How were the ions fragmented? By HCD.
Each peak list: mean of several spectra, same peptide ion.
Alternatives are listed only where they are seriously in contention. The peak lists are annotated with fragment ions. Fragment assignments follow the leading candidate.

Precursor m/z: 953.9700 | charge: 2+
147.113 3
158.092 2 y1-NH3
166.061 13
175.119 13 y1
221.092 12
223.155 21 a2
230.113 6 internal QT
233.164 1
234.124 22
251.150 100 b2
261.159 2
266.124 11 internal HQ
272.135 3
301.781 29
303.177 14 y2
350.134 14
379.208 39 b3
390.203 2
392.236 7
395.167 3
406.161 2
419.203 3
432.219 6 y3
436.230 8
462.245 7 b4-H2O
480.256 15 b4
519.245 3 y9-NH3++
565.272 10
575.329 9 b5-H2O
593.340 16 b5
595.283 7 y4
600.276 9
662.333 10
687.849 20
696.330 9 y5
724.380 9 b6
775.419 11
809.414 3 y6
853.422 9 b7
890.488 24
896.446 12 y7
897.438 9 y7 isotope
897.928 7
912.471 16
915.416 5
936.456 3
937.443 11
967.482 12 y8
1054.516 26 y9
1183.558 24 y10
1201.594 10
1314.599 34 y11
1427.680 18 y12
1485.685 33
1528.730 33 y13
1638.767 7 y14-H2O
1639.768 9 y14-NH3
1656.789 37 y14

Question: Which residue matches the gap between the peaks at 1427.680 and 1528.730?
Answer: It works out to 101.050, which fits threonine (T) (residue mass 101.048).

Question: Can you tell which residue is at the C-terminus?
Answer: Arginine, i.e. R.

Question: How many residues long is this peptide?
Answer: 16 residues in total.

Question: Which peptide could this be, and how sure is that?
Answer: IHQTLMESASLTYEQR 0.99

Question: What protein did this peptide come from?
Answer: Lipopolysaccharide assembly protein B (lapB, P0AB58), residues 91 to 106.

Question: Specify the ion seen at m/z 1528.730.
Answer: m/z 1528.730 is labelled y13, which refers to the last 13 residues (TLMESASLTYEQR), charge 1+.

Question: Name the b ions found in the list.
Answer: b2, b3, b4, b5, b6 and b7.